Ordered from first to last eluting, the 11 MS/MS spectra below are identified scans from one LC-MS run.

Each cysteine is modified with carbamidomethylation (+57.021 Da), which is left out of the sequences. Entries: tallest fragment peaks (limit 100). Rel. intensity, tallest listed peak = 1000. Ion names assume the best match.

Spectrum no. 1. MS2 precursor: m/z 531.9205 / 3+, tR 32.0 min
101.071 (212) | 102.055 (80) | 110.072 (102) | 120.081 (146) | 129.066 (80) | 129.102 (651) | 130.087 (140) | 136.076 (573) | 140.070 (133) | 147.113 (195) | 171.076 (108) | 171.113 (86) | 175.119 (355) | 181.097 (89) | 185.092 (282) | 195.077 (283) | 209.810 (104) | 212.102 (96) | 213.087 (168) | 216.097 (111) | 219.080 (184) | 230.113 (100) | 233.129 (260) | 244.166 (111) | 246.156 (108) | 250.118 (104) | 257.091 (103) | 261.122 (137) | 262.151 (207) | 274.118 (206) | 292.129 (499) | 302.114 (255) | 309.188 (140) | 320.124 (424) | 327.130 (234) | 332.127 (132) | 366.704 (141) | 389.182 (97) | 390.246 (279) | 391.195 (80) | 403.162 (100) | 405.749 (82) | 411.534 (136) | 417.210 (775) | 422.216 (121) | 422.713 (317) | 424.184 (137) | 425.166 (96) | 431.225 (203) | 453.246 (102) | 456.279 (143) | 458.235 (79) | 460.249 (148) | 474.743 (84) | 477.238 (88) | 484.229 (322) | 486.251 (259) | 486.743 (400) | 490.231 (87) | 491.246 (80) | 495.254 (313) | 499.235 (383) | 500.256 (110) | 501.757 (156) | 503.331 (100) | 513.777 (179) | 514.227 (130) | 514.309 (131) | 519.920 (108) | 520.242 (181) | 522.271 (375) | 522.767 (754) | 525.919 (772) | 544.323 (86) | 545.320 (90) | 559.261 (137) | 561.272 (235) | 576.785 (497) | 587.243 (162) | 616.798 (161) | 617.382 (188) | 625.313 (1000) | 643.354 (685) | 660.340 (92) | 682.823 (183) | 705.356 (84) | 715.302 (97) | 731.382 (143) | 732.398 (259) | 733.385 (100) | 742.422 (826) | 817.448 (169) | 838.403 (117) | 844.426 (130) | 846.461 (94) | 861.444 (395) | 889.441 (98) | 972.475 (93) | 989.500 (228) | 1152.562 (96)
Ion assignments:
y1: 175.12
y2: 262.15
y3: 390.25
y4: 503.33
y5^2: 309.19
y6: 732.40
y6^2: 366.70
y7: 861.44
y7^2: 431.23
y8: 989.50
y8^2: 495.25
y9: 1152.56
y9^2: 576.79
y10^2: 625.31
y10^3: 417.21
y11^2: 682.82
b2: 230.11
y7-H2O^2: 422.22
y7-NH3^2: 422.71
y8-NH3: 972.48
y8-H2O^2: 486.25
y8-NH3^2: 486.74
y10-NH3^2: 616.80
b2-H2O: 212.10
b2-NH3: 213.09
b3-H2O: 327.13
b4-H2O: 424.18
b4-NH3: 425.17
b5-H2O: 587.24
b6-H2O: 715.30
a1: 101.07
parent-H2O^3: 525.92
int(PY-CO): 233.13
int(PY): 261.12
int(YQ): 292.13
int(PYQ): 389.18
imm E: 102.06
imm Y: 136.08
Top candidate: QTDPYQEDNLKSR (confident, 99%)

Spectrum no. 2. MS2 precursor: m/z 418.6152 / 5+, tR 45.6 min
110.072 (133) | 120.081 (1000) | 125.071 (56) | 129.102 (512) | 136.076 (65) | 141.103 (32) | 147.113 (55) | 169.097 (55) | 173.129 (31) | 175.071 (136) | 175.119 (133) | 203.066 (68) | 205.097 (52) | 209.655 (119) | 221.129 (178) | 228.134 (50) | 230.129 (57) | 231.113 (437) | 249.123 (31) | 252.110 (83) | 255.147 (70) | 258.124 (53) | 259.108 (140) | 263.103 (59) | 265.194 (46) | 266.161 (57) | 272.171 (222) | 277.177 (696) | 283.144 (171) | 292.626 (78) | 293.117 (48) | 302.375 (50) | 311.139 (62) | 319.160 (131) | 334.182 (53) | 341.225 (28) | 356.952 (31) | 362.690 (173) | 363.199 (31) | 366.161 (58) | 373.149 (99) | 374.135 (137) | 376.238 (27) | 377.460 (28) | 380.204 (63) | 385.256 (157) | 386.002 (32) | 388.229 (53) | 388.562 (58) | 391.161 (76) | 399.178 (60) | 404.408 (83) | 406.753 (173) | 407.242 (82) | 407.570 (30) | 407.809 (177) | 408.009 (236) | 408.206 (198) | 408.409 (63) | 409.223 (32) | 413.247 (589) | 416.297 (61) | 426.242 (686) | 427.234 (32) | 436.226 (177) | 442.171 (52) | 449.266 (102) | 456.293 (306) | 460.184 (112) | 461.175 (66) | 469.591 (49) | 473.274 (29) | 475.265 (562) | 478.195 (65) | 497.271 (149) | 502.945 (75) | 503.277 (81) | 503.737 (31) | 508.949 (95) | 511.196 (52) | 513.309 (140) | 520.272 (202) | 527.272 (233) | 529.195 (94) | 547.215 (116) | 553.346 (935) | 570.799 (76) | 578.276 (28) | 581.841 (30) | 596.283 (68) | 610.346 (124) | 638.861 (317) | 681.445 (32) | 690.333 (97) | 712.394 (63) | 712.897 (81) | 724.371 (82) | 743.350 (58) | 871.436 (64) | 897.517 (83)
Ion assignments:
y1: 175.12
y2: 272.17
y3: 385.26
y4: 456.29
y5: 553.35
y5^2: 277.18
y6: 681.45
y6^2: 341.23
y8: 897.52
y8^2: 449.27
y9^2: 513.31
y10^2: 581.84
y10^3: 388.23
y11^2: 610.35
y12^2: 638.86
y12^3: 426.24
y13^2: 712.39
y13^3: 475.27
y14^3: 508.95
b3: 391.16
b4: 478.20
y2-NH3: 255.15
b2-H2O: 258.12
b2-NH3: 259.11
b3-H2O: 373.15
b3-NH3: 374.14
b4-H2O: 460.18
b5-H2O: 547.22
int(PA-CO): 141.10
int(PA): 169.10
int(SS): 175.07
int(DS): 203.07
int(FG): 205.10
int(TF-CO): 221.13
int(TF-H2O): 231.11
int(TF): 249.12
int(GGH): 252.11
int(FD): 263.10
int(HK): 266.16
int(GGHK): 380.20
int(FGGH): 399.18
int(KSEK): 473.27
imm H: 110.07
imm F: 120.08
y10^3+i: 388.56
y13^2+i: 712.90
Top candidate: QFDSSTFGGHKSEKPALPR (confident, 99%)

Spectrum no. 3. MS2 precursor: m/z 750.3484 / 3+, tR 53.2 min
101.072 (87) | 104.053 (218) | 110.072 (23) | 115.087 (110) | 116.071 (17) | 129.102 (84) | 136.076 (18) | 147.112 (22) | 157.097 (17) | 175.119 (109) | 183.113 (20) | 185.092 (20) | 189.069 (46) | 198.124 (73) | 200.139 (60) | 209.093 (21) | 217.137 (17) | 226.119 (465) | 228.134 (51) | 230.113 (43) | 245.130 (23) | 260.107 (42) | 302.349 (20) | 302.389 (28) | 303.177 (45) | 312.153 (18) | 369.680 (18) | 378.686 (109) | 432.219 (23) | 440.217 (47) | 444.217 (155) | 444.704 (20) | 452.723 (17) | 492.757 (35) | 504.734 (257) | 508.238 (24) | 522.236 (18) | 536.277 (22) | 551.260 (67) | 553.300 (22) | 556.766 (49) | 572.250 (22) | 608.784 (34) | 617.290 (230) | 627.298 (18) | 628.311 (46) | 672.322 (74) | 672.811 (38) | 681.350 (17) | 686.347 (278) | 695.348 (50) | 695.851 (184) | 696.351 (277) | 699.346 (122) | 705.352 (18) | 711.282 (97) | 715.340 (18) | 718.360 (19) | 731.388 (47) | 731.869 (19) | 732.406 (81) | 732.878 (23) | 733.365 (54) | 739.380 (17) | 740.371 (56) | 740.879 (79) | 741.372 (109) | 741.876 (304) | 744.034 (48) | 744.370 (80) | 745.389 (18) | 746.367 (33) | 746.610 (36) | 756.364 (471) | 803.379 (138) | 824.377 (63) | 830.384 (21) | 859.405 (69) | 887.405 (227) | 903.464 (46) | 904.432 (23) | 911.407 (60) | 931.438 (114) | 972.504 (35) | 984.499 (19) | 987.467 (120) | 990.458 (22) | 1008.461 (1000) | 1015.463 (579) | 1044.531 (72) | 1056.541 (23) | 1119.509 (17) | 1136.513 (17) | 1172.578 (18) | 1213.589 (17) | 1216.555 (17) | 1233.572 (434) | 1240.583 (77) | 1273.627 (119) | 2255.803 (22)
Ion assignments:
y1: 175.12
y5: 551.26
y7: 824.38
y8: 911.41
y9: 1008.46
y9^2: 504.73
y10: 1136.51
y11: 1233.57
y11^2: 617.29
b4: 444.22
b6: 628.31
b7: 699.35
b8: 756.36
b8^2: 378.69
b9: 887.41
b10: 1015.46
b10^2: 508.24
b11^2: 556.77
b12: 1240.58
y9-H2O: 990.46
y11-NH3: 1216.56
y12-NH3^2: 672.81
b8-H2O^2: 369.68
a9: 859.41
a10: 987.47
int(PS-CO): 157.10
int(PS): 185.09
int(GM): 189.07
int(QP-CO): 198.12
int(QP): 226.12
int(MQ): 260.11
int(PSAGMQ): 572.25
imm Q: 101.07
imm M: 104.05
Top candidate: DRTAPSAGMQPQPSLCSSAMR picked at isotope +1 (probable, 90%)
Likely also present: QVTQLQGQWEQR/2 at m/z 750.88, with b2 228.13, y2 303.18, y3 432.22, y6 803.38, y7 931.44, y9 1172.58, y10 1273.63

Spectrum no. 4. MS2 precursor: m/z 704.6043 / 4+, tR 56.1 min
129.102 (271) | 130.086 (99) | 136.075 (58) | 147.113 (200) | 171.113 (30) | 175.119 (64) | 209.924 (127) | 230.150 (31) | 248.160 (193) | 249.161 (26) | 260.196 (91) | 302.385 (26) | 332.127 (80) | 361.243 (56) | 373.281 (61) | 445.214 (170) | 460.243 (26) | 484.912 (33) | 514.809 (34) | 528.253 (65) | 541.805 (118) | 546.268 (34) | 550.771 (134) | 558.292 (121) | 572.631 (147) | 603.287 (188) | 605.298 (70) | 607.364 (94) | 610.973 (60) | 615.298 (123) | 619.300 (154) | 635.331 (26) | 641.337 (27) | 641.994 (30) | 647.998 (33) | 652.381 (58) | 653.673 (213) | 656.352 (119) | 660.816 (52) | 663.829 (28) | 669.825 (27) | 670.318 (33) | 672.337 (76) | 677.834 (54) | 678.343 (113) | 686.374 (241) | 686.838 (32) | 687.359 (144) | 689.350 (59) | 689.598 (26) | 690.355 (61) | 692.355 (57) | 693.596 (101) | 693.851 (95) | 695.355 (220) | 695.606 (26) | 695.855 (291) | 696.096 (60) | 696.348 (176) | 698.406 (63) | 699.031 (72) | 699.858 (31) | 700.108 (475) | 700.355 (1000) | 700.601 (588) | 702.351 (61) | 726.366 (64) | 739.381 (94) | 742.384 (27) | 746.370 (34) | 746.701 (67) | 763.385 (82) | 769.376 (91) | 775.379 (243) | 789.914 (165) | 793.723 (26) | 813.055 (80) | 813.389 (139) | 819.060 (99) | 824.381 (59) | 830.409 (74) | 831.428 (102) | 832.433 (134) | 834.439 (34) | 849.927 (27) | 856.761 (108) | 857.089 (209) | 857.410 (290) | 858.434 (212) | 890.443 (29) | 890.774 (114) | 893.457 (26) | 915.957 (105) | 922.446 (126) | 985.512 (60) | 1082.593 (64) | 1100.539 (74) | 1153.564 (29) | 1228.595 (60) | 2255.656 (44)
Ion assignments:
y1: 147.11
y2: 248.16
y3: 361.24
y12^3: 460.24
y13^2: 739.38
y14^2: 789.91
y15^2: 858.43
y15^3: 572.63
y16^2: 915.96
y16^3: 610.97
y17^3: 653.67
y20^3: 763.39
b4: 528.25
b5: 641.34
b6: 742.38
b7: 857.41
b8: 985.51
b9: 1100.54
b9^2: 550.77
b10^2: 619.30
b11^2: 669.83
b19^3: 746.37
b20^3: 775.38
b21^3: 819.06
b22^3: 856.76
b23^3: 890.44
y1-H2O: 129.10
y1-NH3: 130.09
y2-H2O: 230.15
y15-NH3^2: 849.93
b11-H2O^2: 660.82
b20-H2O^2: 1153.56
parent-H2O^4: 700.11
parent-NH3^4: 700.36
parent-NH3^4+i: 700.60
b19^3+i: 746.70
b22^3+i: 857.09
Top candidate: NRQEITDKDHTVSRLEEANSMLTK (confident, 99%)

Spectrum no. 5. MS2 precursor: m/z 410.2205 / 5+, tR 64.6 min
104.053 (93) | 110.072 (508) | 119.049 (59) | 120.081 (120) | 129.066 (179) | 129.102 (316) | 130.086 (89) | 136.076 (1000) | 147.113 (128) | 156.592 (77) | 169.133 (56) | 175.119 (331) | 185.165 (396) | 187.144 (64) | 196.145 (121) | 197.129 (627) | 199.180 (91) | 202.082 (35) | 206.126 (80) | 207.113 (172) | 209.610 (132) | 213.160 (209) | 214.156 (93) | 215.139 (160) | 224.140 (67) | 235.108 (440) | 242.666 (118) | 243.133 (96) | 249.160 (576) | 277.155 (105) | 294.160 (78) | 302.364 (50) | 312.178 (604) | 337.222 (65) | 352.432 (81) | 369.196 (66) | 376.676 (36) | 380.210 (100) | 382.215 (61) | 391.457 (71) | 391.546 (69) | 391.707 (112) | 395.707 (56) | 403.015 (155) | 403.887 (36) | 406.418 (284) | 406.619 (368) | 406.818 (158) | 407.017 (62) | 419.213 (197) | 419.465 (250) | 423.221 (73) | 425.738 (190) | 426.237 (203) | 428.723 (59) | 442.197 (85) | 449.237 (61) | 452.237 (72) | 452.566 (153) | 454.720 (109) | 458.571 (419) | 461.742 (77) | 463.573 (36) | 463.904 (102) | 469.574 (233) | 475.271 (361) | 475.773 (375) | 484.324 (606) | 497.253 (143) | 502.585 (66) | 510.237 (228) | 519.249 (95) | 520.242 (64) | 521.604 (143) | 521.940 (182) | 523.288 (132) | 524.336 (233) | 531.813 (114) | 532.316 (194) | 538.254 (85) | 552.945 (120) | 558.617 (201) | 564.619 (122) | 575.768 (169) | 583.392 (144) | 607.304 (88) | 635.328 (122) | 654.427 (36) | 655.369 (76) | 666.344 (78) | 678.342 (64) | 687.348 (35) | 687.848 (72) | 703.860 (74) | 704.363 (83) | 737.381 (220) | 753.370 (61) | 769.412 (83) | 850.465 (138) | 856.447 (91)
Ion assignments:
y1: 175.12
y2: 312.18
y2^2: 156.59
y3^2: 206.13
y4: 524.34
y5: 655.37
y6: 769.41
y7: 856.45
y7^2: 428.72
y8^2: 497.25
y10^2: 635.33
y11^2: 703.86
y11^3: 469.57
y13^3: 521.60
y14^3: 564.62
b2-H2O: 224.14
b3-H2O: 337.22
b5-H2O: 523.29
b7-H2O^2: 380.21
b8-H2O^2: 461.74
b12-H2O^2: 687.35
b12-NH3^2: 687.85
b13-NH3^2: 753.37
a2: 214.16
parent-H2O^5: 406.42
parent-NH3^5: 406.62
imm M: 104.05
imm H: 110.07
imm Y: 136.08
parent-NH3^5+i: 406.82
parent-NH3^5+2i: 407.02
y13^3+i: 521.94
y11^2+i: 704.36
Top candidate: QILEGVHYLHSNMIVHR picked at isotope +1 (probable, 90%)
Likely also present: YIVLAKDFEK/3 at m/z 409.23, with y1 147.11, b2 277.16, y3 423.22, y5 666.34, y6 737.38, y7 850.47

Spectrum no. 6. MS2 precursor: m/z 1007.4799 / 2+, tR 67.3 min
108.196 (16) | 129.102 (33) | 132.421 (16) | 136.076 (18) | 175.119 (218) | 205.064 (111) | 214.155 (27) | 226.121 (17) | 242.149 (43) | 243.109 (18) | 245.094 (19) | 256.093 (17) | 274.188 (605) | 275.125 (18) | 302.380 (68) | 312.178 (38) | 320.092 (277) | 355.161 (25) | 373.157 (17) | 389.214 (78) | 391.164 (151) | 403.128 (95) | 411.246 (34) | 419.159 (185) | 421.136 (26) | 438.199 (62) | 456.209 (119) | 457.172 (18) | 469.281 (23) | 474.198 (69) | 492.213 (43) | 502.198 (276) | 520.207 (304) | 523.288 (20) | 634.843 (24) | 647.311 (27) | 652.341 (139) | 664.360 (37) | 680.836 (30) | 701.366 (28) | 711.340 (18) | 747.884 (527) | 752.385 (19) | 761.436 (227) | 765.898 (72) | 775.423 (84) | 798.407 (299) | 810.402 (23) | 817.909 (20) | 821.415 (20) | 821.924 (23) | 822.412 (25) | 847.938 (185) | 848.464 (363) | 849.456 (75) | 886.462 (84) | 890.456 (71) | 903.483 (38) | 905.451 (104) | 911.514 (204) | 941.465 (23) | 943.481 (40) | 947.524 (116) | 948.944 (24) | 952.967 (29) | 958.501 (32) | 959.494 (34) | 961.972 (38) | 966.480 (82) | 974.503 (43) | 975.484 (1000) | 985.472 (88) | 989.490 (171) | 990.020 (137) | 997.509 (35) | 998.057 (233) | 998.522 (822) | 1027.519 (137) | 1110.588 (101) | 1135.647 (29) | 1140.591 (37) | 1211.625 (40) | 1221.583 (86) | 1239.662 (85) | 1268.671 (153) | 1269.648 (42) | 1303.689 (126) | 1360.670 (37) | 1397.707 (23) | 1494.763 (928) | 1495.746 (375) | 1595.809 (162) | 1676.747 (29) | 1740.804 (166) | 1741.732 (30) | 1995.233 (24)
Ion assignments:
y1: 175.12
y2: 274.19
y3: 389.21
y6: 761.44
y7: 848.46
y8: 947.52
y9: 1110.59
y10: 1211.63
y11: 1268.67
y11^2: 634.84
y12: 1397.71
y13: 1494.76
y13^2: 747.88
y14: 1595.81
y14^2: 798.41
y15^2: 847.94
y16^2: 905.45
b2: 205.06
b3: 320.09
b4: 419.16
b5: 520.21
b16: 1740.80
b3-CH4SO: 256.09
b4-CH4SO: 355.16
b5-CH4SO: 456.21
b5-H2O: 502.20
a4: 391.16
a5: 492.21
parent-CH4SO^2: 975.48
imm Y: 136.08
Top candidate: M[Oxidation]GDVTPEGTYVSPFKDVR (confident, 99%)

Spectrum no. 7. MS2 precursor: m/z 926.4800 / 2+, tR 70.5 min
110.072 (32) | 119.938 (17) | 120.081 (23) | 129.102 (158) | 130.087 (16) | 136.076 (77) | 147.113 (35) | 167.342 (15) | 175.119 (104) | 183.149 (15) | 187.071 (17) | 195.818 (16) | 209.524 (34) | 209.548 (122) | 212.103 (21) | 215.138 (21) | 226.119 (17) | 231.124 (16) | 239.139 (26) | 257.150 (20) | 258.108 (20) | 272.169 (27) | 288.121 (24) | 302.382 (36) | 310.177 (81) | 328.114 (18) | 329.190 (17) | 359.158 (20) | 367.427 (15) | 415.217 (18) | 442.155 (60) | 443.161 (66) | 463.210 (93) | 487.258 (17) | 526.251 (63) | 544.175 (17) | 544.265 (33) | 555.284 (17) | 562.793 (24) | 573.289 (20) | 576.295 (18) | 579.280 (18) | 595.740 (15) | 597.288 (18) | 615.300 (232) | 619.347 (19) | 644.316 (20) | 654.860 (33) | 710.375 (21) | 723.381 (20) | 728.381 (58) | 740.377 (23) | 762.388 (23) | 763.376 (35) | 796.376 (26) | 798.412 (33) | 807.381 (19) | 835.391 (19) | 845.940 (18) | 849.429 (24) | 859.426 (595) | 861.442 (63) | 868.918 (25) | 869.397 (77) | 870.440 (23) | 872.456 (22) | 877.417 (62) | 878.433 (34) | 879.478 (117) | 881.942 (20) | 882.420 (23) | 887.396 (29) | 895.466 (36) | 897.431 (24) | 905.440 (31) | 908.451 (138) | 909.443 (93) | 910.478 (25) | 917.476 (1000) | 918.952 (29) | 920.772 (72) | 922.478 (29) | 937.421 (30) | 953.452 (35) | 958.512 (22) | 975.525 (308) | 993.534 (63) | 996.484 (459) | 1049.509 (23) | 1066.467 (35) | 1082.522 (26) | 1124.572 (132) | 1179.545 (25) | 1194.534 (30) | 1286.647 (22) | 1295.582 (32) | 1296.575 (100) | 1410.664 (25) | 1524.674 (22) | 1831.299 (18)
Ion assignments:
y1: 175.12
y3: 463.21
y4: 576.30
y6: 859.43
y7: 996.48
y8: 1124.57
y8^2: 562.79
y10^2: 654.86
y13^2: 798.41
b2: 257.15
b4: 415.22
b5: 544.27
b6: 615.30
b7: 728.38
b9: 993.53
b2-H2O: 239.14
b3-H2O: 310.18
b5-H2O: 526.25
b6-H2O: 597.29
b7-H2O: 710.38
b9-H2O: 975.53
parent-H2O^2: 917.48
int(ASE): 288.12
int(ASEA): 359.16
imm H: 110.07
Top candidate: [Acetyl]-ITASEALKHPWICQR (confident, 99%)

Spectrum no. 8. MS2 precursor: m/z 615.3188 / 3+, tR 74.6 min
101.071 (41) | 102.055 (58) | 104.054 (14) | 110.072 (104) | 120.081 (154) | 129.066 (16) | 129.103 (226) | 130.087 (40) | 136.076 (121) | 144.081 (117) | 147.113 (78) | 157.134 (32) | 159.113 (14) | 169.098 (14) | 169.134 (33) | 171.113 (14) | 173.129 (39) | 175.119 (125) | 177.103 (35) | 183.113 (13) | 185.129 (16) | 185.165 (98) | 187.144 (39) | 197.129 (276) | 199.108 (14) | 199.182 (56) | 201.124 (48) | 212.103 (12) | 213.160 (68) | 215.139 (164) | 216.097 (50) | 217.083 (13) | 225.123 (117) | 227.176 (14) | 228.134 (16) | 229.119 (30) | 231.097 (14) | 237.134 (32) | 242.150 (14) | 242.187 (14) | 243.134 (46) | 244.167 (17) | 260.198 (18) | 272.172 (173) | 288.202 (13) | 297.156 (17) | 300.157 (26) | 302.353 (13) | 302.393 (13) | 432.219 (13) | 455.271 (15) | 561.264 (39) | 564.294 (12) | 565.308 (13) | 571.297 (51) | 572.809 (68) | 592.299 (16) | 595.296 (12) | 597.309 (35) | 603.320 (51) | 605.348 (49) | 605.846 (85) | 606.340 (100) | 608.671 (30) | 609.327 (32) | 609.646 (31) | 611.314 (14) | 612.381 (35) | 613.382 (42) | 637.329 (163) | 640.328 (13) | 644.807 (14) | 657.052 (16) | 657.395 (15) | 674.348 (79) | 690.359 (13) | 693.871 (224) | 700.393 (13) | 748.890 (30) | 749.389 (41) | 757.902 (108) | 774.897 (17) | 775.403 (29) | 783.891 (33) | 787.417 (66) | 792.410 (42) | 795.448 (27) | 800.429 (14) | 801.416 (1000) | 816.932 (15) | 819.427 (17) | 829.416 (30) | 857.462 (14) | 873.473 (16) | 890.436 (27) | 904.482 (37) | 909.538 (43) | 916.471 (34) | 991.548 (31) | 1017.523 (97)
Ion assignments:
y1: 175.12
y3: 432.22
y5: 674.35
y9^2: 572.81
y10^2: 637.33
y11^2: 693.87
y12^2: 757.90
y13^2: 801.42
b2: 243.13
y9-NH3^2: 564.29
y12-H2O^2: 748.89
y12-NH3^2: 749.39
y13-H2O^2: 792.41
b2-H2O: 225.12
a1: 102.06
a2: 215.14
parent-NH3^3: 609.65
int(IS-CO): 173.13
int(IS-H2O): 183.11
int(IS): 201.12
int(SQ): 216.10
int(ES): 217.08
int(LN): 228.13
int(QL): 242.15
imm Q: 101.07
Top candidate: [Acetyl]-SISQLESLNRELQER (confident, 99%)

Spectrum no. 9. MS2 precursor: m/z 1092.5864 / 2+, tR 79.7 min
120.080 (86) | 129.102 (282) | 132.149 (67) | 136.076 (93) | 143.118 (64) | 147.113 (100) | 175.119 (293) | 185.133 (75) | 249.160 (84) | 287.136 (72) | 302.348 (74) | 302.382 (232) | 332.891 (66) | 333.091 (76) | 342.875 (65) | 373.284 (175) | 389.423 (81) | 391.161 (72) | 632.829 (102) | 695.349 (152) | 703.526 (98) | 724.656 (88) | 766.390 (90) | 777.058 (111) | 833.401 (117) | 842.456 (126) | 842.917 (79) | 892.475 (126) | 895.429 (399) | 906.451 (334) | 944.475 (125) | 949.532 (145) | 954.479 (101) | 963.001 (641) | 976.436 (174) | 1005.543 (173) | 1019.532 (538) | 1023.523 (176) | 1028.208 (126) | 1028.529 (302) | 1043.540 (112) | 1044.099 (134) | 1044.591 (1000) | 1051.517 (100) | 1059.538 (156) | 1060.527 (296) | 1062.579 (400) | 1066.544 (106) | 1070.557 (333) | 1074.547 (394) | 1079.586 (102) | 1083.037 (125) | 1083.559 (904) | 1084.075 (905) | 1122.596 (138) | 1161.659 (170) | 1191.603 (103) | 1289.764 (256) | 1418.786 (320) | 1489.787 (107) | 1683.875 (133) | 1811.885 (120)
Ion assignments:
y1: 147.11
y3: 373.28
y7: 892.48
y8: 1005.54
y9: 1062.58
y10: 1161.66
y11: 1289.76
y12: 1418.79
y15: 1683.88
y15^2: 842.46
y17^2: 949.53
b3: 287.14
b7: 695.35
b8: 766.39
b9: 895.43
b10: 1023.52
b11: 1122.60
b17: 1811.89
b17^2: 906.45
b18^2: 963.00
b19^2: 1019.53
y1-H2O: 129.10
y9-H2O: 1044.59
b16-NH3^2: 833.40
b18-NH3^2: 954.48
parent-NH3^2: 1084.08
int(ENF): 391.16
imm F: 120.08
Top candidate: TANLTGHAEKVGIENFELLK (confident, 99%)

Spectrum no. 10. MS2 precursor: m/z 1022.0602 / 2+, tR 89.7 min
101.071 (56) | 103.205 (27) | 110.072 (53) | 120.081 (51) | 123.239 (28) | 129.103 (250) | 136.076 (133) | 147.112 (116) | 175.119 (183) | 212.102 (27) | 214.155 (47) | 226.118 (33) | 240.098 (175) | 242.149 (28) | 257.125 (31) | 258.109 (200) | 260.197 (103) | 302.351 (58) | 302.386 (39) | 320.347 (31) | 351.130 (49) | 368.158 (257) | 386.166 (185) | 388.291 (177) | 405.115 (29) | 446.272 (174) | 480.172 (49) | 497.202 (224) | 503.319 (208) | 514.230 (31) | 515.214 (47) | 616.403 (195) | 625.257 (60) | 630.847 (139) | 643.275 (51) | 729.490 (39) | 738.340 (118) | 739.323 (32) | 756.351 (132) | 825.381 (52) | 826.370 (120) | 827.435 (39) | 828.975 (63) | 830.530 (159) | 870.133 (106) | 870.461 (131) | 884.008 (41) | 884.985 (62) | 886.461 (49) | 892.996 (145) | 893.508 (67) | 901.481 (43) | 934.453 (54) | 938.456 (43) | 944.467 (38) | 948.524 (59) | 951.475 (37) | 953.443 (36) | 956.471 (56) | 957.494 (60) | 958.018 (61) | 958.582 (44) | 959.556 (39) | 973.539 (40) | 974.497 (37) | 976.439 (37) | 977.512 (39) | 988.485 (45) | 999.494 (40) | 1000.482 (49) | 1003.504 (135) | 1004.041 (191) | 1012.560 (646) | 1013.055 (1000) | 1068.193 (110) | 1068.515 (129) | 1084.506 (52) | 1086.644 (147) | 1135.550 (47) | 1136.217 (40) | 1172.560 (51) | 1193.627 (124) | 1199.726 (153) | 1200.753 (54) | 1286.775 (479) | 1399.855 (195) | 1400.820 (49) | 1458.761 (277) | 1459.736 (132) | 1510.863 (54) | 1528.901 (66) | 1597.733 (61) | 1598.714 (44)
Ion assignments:
y1: 147.11
y2: 260.20
y3: 388.29
y4: 503.32
y5: 616.40
y6: 729.49
y7: 830.53
y8: 958.58
y9: 1086.64
y10: 1199.73
y11: 1286.78
y12: 1399.86
y14^2: 828.98
y15^2: 893.00
b2: 258.11
b3: 386.17
b4: 515.21
b5: 643.28
b6: 756.35
b8: 956.47
b9: 1084.51
b16^2: 948.52
y1-H2O: 129.10
y13-NH3: 1510.86
y15-H2O^2: 884.01
b2-H2O: 240.10
b3-H2O: 368.16
b4-H2O: 497.20
b5-H2O: 625.26
b6-H2O: 738.34
b6-NH3: 739.32
b7-H2O: 825.38
b7-NH3: 826.37
b8-H2O: 938.46
parent-H2O^2: 1012.56
parent-NH3^2: 1013.06
int(QL-CO): 214.16
int(QL): 242.15
int(QQ): 257.13
imm Q: 101.07
Top candidate: EQQEQLSLQQTIIDKLK picked at isotope +1 (probable, 90%)

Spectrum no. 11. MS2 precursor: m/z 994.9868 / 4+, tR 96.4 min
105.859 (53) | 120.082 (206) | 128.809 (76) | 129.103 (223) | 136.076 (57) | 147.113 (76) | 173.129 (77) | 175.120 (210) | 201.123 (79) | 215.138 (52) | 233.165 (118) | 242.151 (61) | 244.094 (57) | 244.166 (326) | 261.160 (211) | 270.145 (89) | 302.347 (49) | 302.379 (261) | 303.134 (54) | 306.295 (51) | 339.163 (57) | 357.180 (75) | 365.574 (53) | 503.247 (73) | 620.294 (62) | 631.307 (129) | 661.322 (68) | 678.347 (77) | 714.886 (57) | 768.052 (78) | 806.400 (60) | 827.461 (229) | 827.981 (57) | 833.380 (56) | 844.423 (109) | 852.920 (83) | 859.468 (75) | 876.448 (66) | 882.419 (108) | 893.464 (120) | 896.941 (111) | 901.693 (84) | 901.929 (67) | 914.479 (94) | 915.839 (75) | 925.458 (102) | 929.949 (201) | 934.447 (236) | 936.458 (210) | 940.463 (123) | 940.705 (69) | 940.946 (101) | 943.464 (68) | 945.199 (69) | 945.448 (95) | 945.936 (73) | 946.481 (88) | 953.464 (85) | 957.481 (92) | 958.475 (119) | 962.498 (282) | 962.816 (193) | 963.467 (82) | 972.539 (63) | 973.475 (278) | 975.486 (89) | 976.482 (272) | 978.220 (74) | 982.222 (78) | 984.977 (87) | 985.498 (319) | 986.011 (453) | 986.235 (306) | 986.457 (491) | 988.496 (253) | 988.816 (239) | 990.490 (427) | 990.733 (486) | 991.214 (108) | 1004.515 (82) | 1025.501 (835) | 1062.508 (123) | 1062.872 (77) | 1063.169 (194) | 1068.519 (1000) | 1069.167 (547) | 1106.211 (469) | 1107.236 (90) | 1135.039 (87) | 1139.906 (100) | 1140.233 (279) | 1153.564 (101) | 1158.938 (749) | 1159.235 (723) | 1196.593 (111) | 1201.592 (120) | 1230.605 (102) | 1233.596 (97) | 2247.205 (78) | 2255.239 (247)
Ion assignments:
y1: 147.11
y2: 244.17
y11^2: 631.31
y16^2: 852.92
y18^2: 929.95
y18^3: 620.29
y19^2: 973.48
y22^3: 768.05
y23^3: 806.40
y25^3: 882.42
y27^3: 962.82
y29^3: 1025.50
y30^3: 1068.52
y31^3: 1106.21
y32^3: 1139.91
y34^3: 1201.59
y35^3: 1230.61
b2: 201.12
b5: 503.25
b7: 661.32
y1-H2O: 129.10
b3-H2O: 270.15
b4-H2O: 357.18
a2: 173.13
parent-H2O^4: 990.49
parent-NH3^4: 990.73
int(SSQ): 303.13
y32^3+i: 1140.23
Top candidate: LSSSQGTIETSLQDIDSRLSPGGSLADAWAHQEGTHPK (probable, 90%)

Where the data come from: Material from Homo sapiens was analysed. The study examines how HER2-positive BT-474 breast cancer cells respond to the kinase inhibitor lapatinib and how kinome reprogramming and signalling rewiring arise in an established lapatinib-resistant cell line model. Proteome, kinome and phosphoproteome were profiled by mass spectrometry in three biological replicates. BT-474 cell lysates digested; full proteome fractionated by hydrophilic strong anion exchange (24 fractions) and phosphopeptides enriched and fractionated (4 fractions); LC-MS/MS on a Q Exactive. The digestion used trypsin. Fragment ions were generated by HCD.